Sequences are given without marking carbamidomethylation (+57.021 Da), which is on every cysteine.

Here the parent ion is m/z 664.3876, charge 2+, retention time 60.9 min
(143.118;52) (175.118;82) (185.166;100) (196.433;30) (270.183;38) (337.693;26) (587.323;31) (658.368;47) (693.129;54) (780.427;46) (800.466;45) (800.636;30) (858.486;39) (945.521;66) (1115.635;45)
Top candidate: VIGLSSIAGIAGNR (99%)
Molecular formula: C57H102N18O18; Mass error: -1.0 ppm; Explained intensity: 61%; Cleavages seen: 7 of 13; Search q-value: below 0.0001; From protein: 3-oxoacyl-[acyl-carrier-protein] reductase [NADH] (fabG4, I6Y778); Residues the ladder does not order: V1-I2, S6-I7, G9-N13
Peak assignments: 175.12 y1, 185.17 a2, 270.18 b3, 587.32 y6, 658.37 y7, 858.49 y9, 945.52 y10, 1115.64 y12

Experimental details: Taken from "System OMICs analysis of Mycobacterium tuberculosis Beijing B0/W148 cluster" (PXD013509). The sample was sourced from Mycobacterium tuberculosis. Sample details: material: cells; medium: Middlebrook 7H9 with OADC; extract: whole-cell lysate, in-gel trypsin digest. The enzyme used for digestion was trypsin. Instrument used: Q Exactive.